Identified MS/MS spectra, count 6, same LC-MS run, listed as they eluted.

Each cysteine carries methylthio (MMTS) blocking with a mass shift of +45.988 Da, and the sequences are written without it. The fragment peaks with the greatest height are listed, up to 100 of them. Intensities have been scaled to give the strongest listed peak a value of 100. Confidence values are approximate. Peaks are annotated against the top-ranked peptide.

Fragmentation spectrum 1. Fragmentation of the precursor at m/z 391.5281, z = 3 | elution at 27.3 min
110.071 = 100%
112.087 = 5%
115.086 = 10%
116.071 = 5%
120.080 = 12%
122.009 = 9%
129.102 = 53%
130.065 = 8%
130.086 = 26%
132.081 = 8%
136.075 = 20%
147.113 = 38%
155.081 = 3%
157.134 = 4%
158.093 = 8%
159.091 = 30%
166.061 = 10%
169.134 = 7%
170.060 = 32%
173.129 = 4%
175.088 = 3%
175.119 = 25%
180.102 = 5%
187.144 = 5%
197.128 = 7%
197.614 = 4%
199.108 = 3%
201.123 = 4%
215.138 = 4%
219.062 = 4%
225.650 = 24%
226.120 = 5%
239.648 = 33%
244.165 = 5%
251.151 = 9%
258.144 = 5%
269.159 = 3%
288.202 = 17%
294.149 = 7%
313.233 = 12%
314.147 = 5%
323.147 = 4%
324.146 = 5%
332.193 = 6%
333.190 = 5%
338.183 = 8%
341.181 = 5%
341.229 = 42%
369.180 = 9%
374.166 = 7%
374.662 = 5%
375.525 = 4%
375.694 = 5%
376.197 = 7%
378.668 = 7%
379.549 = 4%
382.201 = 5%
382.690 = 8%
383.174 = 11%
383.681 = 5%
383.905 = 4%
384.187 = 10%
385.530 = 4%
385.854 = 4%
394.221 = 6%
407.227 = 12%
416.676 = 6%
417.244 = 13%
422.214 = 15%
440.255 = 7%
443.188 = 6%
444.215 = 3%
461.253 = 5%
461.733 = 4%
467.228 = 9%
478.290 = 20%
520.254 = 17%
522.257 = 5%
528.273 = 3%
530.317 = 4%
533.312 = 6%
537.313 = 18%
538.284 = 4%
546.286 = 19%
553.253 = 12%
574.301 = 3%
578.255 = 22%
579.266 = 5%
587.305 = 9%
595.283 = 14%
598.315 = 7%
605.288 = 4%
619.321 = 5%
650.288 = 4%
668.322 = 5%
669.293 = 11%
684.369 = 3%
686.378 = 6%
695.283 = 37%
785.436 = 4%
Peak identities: 175.119 -> y1, 288.202 -> y2, 417.244 -> y3, 546.286 -> y4, 695.283 -> y5, 416.676 -> y6^2, 341.229 -> b3, 478.290 -> b4, 239.648 -> b4^2, 314.147 -> b5^2, 378.668 -> b6^2, 443.188 -> b7^2, 158.093 -> y1-NH3, 528.273 -> y4-H2O, 313.233 -> a3, 385.854 -> prec-NH3^3, 110.071 -> H immonium, 112.087 -> R-NH3 immonium
Sequence: RLAHCEELR, 99%
Mods: only the fixed ones; Intensity explained: 33%; Cleavages seen: 6 of 8; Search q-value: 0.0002; Measured neutral mass: 1171.562 Da

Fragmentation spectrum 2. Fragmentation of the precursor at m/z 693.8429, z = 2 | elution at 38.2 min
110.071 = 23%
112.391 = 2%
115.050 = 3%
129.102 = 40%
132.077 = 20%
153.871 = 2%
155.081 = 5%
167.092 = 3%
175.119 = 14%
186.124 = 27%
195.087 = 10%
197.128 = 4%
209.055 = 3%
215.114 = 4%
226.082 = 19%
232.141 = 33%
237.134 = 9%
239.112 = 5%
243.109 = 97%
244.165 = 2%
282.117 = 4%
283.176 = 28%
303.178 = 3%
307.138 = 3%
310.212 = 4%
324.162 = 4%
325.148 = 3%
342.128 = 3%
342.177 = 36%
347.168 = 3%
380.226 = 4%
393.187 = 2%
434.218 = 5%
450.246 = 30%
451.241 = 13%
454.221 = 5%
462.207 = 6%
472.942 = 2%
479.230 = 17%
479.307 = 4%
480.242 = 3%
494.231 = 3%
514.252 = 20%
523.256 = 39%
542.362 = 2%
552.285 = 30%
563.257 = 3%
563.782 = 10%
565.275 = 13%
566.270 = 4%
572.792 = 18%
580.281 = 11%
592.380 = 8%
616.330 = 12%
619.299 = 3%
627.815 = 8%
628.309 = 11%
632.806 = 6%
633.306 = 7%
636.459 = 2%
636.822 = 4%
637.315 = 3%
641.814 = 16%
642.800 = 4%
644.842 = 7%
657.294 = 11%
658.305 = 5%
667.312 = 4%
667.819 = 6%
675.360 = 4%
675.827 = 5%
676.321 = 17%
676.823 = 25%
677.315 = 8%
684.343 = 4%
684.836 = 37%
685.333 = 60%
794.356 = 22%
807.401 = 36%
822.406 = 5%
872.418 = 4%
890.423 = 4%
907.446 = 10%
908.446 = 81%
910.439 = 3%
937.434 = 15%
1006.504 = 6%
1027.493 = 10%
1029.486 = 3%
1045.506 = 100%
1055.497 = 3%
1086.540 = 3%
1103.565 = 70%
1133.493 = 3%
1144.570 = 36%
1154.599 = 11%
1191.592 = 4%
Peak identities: 175.119 -> y1, 303.178 -> y2, 450.246 -> y3, 565.275 -> y4, 807.401 -> y6, 908.446 -> y7, 1045.506 -> y8, 523.256 -> y8^2, 1144.570 -> y9, 572.792 -> y9^2, 636.822 -> y10^2, 243.109 -> b2, 342.177 -> b3, 479.230 -> b4, 580.281 -> b5, 822.406 -> b7, 937.434 -> b8, 1027.493 -> y8-H2O, 514.252 -> y8-H2O^2, 563.782 -> y9-H2O^2, 627.815 -> y10-H2O^2, 628.309 -> y10-NH3^2, 226.082 -> b2-NH3, 324.162 -> b3-H2O, 325.148 -> b3-NH3, 462.207 -> b4-NH3, 563.257 -> b5-NH3, 675.360 -> b6-H2O, 215.114 -> a2, 451.241 -> a4, 552.285 -> a5, 684.836 -> prec-H2O^2, 685.333 -> prec-NH3^2, 237.134 -> internal VH, 239.112 -> internal HT, 110.071 -> H immonium
Sequence: NQVHTLEDFQR, 99%
Mods: none; Intensity explained: 61%; Cleavages seen: 9 of 10; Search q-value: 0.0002; Measured neutral mass: 1385.671 Da

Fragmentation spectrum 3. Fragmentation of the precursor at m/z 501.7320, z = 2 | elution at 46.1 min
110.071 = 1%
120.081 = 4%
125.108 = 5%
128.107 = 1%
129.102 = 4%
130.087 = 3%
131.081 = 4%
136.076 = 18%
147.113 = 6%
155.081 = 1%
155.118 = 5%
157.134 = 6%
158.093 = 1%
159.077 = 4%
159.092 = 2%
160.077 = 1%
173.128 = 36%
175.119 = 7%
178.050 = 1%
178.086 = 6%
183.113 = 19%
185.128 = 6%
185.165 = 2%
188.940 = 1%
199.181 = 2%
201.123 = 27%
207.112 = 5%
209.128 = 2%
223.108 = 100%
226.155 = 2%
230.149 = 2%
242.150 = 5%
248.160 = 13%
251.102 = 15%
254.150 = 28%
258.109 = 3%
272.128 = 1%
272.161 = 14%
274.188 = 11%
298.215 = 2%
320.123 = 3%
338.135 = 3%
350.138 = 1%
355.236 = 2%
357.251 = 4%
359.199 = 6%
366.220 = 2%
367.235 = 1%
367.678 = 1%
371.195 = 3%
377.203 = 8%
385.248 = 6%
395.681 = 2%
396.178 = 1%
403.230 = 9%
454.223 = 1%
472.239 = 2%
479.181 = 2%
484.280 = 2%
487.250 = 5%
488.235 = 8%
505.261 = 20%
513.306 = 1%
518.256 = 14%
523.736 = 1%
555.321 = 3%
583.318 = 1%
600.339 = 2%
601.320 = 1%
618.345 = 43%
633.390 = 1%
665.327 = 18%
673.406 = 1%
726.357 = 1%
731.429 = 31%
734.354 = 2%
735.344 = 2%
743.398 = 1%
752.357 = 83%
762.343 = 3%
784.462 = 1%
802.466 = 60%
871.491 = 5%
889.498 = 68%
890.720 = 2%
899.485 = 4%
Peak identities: 175.119 -> y1, 274.188 -> y2, 403.230 -> y3, 518.256 -> y4, 665.327 -> y5, 752.357 -> y6, 251.102 -> b2, 338.135 -> b3, 158.093 -> y1-NH3, 734.354 -> y6-H2O, 367.678 -> y6-H2O^2, 320.123 -> b3-H2O, 223.108 -> a2, 350.138 -> internal SFD, 479.181 -> internal SFDE, 120.081 -> F immonium, 136.076 -> Y immonium
Sequence: SYSFDEVR, 99%
Mods: none; Intensity explained: 36%; Cleavages seen: 6 of 7; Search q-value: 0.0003; Measured neutral mass: 1001.449 Da
Looks chimeric with: LSALLQETK [z=2] - 147.113 -> y1, 201.123 -> b2, 248.160 -> y2, 272.161 -> b3, 377.203 -> y3, 505.261 -> y4, 618.345 -> y5, 731.429 -> y6, 802.466 -> y7, 889.498 -> y8

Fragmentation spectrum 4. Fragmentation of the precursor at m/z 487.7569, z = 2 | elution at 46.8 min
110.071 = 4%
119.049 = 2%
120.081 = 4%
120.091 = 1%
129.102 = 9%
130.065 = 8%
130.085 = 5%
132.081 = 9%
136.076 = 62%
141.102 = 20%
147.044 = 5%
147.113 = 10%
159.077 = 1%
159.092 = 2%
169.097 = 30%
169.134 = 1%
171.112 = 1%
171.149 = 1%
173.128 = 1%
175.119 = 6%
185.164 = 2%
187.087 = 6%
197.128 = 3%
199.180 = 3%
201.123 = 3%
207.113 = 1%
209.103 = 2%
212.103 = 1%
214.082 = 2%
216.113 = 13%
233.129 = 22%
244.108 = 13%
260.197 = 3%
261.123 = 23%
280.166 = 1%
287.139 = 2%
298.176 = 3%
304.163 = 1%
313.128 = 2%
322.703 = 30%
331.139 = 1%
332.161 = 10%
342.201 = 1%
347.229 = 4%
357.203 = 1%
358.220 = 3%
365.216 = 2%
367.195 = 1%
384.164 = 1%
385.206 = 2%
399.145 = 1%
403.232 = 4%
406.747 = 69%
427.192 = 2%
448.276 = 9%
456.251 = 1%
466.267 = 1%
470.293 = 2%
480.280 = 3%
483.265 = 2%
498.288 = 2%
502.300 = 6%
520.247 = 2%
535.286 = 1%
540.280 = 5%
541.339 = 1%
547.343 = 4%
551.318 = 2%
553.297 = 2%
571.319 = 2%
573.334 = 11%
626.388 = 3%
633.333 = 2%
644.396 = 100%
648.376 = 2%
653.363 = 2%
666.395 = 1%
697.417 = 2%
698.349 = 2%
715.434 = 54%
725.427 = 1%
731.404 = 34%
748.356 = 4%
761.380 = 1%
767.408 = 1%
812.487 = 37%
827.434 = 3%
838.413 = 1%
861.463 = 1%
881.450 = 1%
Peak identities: 175.119 -> y1, 304.163 -> y2, 403.232 -> y3, 502.300 -> y4, 573.334 -> y5, 731.404 -> y7, 244.108 -> b2, 331.139 -> b3, 287.139 -> y2-NH3, 357.203 -> y7-H2O^2, 313.128 -> b3-H2O, 384.164 -> b4-H2O, 216.113 -> a2, 159.092 -> W immonium
Sequence: GWSAAVVER, 90%
Mods: none; Intensity explained: 13%; Cleavages seen: 7 of 8; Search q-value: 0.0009; Measured neutral mass: 973.499 Da

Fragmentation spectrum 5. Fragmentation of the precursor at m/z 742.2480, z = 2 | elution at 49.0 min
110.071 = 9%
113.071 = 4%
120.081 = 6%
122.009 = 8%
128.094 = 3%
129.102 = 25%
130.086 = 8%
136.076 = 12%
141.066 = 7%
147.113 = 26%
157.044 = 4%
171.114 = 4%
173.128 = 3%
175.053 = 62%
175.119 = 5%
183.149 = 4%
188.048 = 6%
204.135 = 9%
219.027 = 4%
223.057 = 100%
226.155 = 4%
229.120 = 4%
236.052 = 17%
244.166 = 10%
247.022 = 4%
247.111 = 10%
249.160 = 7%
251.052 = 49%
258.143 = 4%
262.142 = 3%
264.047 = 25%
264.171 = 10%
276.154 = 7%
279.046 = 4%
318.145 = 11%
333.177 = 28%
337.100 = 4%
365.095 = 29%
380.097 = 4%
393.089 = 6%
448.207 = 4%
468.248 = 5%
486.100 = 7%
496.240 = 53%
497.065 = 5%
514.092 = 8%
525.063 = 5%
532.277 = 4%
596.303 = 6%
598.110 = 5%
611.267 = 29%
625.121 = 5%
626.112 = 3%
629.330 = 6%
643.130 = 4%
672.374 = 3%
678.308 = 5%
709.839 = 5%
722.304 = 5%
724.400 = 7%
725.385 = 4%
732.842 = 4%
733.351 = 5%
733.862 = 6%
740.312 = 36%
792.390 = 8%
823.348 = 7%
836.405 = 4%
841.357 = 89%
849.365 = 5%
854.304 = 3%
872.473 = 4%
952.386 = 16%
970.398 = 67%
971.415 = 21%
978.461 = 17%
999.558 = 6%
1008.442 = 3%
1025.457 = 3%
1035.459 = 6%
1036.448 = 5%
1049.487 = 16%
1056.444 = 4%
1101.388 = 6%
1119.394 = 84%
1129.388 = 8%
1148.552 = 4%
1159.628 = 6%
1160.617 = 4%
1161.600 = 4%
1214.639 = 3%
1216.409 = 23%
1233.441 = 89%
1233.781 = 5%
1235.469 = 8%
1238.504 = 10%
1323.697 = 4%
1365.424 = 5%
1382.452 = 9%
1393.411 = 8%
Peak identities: 147.113 -> y1, 276.154 -> y2, 333.177 -> y3, 496.240 -> y4, 611.267 -> y5, 740.312 -> y6, 841.357 -> y7, 970.398 -> y8, 1119.394 -> y9, 1233.441 -> y10, 251.052 -> b2, 365.095 -> b3, 514.092 -> b4, 643.130 -> b5, 129.102 -> y1-H2O, 130.086 -> y1-NH3, 258.143 -> y2-H2O, 722.304 -> y6-H2O, 823.348 -> y7-H2O, 952.386 -> y8-H2O, 1101.388 -> y9-H2O, 1216.409 -> y10-NH3, 497.065 -> b4-NH3, 625.121 -> b5-H2O, 626.112 -> b5-NH3, 223.057 -> a2, 337.100 -> a3, 486.100 -> a4, 236.052 -> internal CN-CO, 264.047 -> internal CN, 279.046 -> internal CE, 380.097 -> internal CET, 393.089 -> internal NCE, 136.076 -> Y immonium
Sequence: TCNCETEDYGEK, 99%
Mods: only the fixed ones; Intensity explained: 66%; Cleavages seen: 10 of 11; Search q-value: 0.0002; Measured neutral mass: 1482.481 Da

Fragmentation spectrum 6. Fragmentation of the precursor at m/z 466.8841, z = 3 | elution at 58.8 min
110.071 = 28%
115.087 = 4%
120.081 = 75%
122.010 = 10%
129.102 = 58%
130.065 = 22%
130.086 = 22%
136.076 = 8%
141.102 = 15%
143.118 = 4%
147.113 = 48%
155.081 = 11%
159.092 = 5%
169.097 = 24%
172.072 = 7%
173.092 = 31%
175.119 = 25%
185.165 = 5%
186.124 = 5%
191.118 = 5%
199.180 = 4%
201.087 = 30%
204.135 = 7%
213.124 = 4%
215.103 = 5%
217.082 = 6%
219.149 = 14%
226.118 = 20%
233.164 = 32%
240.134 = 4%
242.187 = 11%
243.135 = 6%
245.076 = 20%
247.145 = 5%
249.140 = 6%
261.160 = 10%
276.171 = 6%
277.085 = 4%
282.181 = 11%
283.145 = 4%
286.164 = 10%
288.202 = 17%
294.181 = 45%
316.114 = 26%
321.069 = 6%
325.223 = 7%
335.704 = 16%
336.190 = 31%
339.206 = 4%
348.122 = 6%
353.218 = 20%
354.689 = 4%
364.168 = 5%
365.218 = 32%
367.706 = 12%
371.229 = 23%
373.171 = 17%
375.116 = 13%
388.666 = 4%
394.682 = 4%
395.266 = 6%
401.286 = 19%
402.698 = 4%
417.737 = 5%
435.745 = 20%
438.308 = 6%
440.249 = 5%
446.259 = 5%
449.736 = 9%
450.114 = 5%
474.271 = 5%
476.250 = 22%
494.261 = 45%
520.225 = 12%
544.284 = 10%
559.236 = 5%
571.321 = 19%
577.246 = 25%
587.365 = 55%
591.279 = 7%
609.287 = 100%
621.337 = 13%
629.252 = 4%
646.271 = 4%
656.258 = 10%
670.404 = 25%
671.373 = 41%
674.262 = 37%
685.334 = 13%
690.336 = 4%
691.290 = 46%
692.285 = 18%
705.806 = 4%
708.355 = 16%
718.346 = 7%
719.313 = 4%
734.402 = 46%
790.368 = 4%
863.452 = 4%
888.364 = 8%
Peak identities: 147.113 -> y1, 294.181 -> y2, 365.218 -> y3, 494.261 -> y4, 609.287 -> y5, 708.355 -> y6, 242.187 -> b2, 371.229 -> b3, 520.225 -> b4, 577.246 -> b5, 691.290 -> b6, 129.102 -> y1-H2O, 130.086 -> y1-NH3, 276.171 -> y2-H2O, 476.250 -> y4-H2O, 591.279 -> y5-H2O, 402.698 -> y7-H2O^2, 353.218 -> b3-H2O, 559.236 -> b5-H2O, 674.262 -> b6-NH3, 888.364 -> b8-NH3, 316.114 -> internal DEA, 321.069 -> internal CGN, 450.114 -> internal ECGN, 120.081 -> F immonium
Sequence: KLECGNVDEAFK, 99%
Mods: only the fixed ones; Intensity explained: 43%; Cleavages seen: 10 of 11; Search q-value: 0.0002; Measured neutral mass: 1397.630 Da
Looks chimeric with: AEM[Oxidation]WLIR [z=2] - 175.119 -> y1, 201.087 -> b2, 288.202 -> y2, 348.122 -> b3, 401.286 -> y3, 587.365 -> y4, 734.402 -> y5

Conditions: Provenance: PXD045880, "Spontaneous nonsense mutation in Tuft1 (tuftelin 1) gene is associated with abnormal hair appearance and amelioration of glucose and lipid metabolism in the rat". Material from Rattus norvegicus was analysed. Peptides were produced with trypsin as the protease. For these measurements the instrument was Orbitrap Exploris 480 and fragmentation was done by HCD.